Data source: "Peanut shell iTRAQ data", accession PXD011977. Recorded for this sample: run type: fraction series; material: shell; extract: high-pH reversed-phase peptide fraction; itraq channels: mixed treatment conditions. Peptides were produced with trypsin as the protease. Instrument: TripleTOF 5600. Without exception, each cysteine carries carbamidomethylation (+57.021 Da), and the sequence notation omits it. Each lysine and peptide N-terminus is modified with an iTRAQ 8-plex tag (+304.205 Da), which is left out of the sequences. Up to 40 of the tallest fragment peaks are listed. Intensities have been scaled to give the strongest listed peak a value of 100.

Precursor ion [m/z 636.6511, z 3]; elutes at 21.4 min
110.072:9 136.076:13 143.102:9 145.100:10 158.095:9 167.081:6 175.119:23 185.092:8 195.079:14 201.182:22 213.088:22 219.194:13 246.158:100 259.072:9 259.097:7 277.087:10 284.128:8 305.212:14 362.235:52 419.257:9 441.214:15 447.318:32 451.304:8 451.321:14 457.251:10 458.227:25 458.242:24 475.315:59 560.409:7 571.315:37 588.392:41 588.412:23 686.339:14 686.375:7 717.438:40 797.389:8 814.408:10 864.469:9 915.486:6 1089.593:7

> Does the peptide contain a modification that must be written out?
Yep: oxidation on M5.

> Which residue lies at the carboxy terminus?
Arginine, symbol R.

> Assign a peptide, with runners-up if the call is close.
GIIEM[Oxidation]ETQDIPDAR [99%]

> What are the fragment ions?
175.119 -> y1, 246.158 -> y2, 458.242 -> y4, 571.315 -> y5, 686.339 -> y6, 814.408 -> y7, 458.227 -> y8++, 362.235 -> b1, 475.315 -> b2, 588.412 -> b3, 717.438 -> b4, 864.469 -> b5, 158.095 -> y1-NH3, 441.214 -> y4-NH3, 797.389 -> y7-NH3, 447.318 -> a2, 560.409 -> a3, 185.092 -> int PD-CO, 213.088 -> int PD, 305.212 -> intact tag

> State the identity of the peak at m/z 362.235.
mz=362.235; ion=b1; description=the first residue (G), charge 1+

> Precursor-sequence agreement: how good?
Expected m/z 636.6610; deviation -15.6 ppm.